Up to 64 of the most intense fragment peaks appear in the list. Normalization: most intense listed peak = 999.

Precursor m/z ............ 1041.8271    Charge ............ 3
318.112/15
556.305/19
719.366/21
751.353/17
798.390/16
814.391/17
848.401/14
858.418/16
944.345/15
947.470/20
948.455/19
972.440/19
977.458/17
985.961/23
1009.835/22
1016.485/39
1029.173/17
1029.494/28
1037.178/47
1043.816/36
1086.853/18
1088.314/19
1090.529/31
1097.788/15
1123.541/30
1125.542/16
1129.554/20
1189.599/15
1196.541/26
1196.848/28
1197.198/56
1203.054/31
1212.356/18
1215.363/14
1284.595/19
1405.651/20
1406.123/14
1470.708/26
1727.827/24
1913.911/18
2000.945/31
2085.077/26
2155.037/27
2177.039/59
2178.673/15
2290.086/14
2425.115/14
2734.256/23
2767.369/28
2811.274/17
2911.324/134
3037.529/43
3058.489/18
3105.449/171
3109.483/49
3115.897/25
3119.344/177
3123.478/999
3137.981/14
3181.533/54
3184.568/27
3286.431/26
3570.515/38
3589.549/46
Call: VITNQYNNPAGLYSSENISNFNNALESK and a sodium ion in place of a proton (+21.982 Da), position not fixed by the fragments 40%; another sequence or form 60%
Annotated peaks: 1123.541 y10, 751.353 y13²⁺, 2177.039 y20, 1203.054 y22²⁺, 1284.595 y23²⁺, 1405.651 y25²⁺, 2911.324 y26, 556.305 b5, 719.366 b6, 947.470 b8, 2000.945 b18, 3123.478 prec

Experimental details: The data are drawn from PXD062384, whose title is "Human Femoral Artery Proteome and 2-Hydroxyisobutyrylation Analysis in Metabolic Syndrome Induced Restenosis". The sample was taken from Homo sapiens. The digest was prepared with trypsin. The instrument in this experiment was timsTOF Pro. Peaks come from MaxQuant's processed lists, in which most multiply charged fragments are given as 1+.